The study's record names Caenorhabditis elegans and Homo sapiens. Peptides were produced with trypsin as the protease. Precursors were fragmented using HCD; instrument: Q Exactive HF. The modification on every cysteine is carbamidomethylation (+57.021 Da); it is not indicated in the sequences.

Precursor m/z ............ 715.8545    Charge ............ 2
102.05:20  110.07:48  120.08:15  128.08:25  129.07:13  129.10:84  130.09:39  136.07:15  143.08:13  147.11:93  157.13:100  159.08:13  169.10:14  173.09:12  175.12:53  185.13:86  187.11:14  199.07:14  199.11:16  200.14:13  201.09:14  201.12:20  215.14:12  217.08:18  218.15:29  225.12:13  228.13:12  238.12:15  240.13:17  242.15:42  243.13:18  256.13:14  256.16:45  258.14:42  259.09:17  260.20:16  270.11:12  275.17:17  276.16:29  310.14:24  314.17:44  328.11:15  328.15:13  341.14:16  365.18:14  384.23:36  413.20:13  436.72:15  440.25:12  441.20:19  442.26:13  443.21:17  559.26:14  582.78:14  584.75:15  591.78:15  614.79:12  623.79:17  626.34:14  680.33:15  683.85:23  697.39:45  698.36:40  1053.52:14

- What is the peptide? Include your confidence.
  ALESGTHEQLM[Oxidation]AK
Assignment confidence: confident, 98%
Alternative assignments: none found

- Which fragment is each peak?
  imm E at 102.05; imm H at 110.07; y1-H2O at 129.10; y1-NH3 at 130.09; y1 at 147.11; a2 at 157.13; b2 at 185.13; y2-H2O at 200.14; y2-NH3 at 201.12; y2 at 218.15; b3 at 314.17; y3 at 365.18; y7++ at 436.72; b6 at 559.26; y11-H2O++ at 614.79; y11++ at 623.79; y12++ at 680.33; p-CH4SO++ at 683.85

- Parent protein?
  Mitochondrial potassium channel ATP-binding subunit (haf-6, Q9BL17, Caenorhabditis elegans), residues 640 to 652.

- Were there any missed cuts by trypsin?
  There are none.

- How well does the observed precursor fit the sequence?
  Taking 715.8508 as the calculated m/z, the error equals +5.1 ppm.

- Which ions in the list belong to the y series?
  y1, y2, y3, y7, y11 and y12.